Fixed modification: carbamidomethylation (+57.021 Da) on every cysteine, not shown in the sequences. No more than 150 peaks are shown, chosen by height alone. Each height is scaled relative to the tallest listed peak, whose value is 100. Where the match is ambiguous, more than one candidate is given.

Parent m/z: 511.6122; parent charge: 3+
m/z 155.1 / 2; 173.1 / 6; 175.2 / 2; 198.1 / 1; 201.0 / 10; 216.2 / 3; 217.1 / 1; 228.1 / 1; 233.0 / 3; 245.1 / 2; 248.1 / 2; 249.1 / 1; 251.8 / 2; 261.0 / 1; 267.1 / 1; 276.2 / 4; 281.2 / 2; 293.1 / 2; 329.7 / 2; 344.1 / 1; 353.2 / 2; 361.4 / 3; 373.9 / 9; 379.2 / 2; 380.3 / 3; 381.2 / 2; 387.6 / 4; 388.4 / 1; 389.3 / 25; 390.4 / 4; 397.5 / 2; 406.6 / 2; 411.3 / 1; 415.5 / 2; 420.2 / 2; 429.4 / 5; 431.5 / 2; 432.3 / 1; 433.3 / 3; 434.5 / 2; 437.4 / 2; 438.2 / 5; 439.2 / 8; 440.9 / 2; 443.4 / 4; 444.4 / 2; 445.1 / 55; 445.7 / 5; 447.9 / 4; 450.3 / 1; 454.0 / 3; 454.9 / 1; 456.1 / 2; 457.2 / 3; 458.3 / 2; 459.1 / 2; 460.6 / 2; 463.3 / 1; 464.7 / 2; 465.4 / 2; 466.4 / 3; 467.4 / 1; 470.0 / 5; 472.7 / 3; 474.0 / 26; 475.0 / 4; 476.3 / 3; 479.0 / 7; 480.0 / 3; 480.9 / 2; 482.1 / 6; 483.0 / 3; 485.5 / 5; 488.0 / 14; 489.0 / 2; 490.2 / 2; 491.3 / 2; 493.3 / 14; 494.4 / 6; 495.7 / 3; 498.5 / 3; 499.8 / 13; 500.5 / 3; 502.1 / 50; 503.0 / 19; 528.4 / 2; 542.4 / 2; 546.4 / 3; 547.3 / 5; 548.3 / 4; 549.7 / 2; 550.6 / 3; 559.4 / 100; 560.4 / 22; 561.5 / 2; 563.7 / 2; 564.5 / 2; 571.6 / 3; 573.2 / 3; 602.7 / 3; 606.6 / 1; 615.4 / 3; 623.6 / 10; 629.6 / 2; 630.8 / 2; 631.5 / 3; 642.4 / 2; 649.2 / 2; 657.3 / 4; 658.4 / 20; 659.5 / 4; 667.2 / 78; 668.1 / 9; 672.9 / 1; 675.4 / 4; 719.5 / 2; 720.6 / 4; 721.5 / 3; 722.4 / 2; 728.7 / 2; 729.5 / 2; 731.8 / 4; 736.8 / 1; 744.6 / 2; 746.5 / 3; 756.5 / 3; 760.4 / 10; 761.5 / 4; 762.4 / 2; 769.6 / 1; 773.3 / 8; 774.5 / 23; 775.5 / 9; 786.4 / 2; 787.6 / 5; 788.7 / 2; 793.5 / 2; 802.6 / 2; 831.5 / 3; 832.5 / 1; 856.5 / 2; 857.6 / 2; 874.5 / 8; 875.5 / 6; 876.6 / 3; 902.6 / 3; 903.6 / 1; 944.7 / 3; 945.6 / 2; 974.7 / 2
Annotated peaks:
173.1 → a2
175.2 → y1
201.0 → b2
276.2 → y2
373.9 → b7^2+
389.3 → y3
390.4 → y3 13C
445.1 → y12^3+
488.0 → b9^2+ or y13^3+
502.1 → y4
503.0 → y4 13C
559.4 → y5 or y10^2+
623.6 → y11^2+
658.4 → y6
659.5 → y6 13C
667.2 → y12^2+
787.6 → y7
788.7 → y7 13C
902.6 → y8
903.6 → y8 13C
Ranked matches:
- AESKSKDEVGILTR [99%]
Formula: C64H113N19O24
Precursor error: -3.8 ppm
Matched intensity: 48%
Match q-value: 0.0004
Protein: Methyl-accepting chemotaxis protein McpC (mcpC, P54576)
Residues: 323-336
Organism: Bacillus subtilis
Residues the ladder does not order: A1-E2, K4-K6, V9-G10

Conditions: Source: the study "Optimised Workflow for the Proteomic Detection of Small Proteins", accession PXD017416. The biological source of the sample is Bacillus subtilis subsp. subtilis str. 168. Experimental condition: strain: 168 trp+; material: cells (intracellular proteins); extract: Arg-C digest; method: LTQ Orbitrap Elite, CID. Fragmentation method: CID. Fragments were measured at unit resolution, so match them within 0.5 m/z.